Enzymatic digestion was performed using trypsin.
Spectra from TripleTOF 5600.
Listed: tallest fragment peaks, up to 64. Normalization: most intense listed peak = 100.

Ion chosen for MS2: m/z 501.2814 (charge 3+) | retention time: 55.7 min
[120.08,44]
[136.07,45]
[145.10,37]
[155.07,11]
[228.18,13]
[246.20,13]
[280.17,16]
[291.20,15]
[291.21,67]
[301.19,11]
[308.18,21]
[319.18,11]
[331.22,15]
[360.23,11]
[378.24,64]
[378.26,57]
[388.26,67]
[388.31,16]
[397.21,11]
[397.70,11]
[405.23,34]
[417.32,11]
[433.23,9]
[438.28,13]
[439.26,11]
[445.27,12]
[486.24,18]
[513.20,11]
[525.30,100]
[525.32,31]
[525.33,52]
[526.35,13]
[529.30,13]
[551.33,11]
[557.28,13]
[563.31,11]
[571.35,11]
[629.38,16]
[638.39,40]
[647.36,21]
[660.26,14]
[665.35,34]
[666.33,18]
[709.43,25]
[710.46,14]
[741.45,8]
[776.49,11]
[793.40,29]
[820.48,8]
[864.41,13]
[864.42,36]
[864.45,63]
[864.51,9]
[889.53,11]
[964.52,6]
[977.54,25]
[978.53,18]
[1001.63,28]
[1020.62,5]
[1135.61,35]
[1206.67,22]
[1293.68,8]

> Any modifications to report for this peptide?
Yes - an iTRAQ 4-plex tag on the N-terminus and an iTRAQ 4-plex tag on K10.

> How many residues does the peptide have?
It contains 10 residues.

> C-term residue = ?
K, that is, lysine.

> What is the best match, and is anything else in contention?
  [iTRAQ4plex]-YPPYQAIFSK[iTRAQ4plex] 0.99

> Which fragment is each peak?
{"y1": 291.21, "y4": 638.39, "b6": 864.42, "b4": 665.35, "b2": 405.23, "y3": 525.32, "b5": 793.40, "y5": 709.43, "b7": 977.54, "b1": 308.18, "a1": 280.17, "y2-18": 360.23, "y6-17": 820.48}

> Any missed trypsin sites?
Missed cleavages: none.

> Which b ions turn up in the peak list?
b1, b2, b4, b5, b6 and b7.

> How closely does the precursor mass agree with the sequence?
+0.2 ppm, based on a calculated m/z of 501.2813.

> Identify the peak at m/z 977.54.
The ion at m/z 977.54 is b7, corresponding to the first 7 residues (YPPYQAI), charge 1+.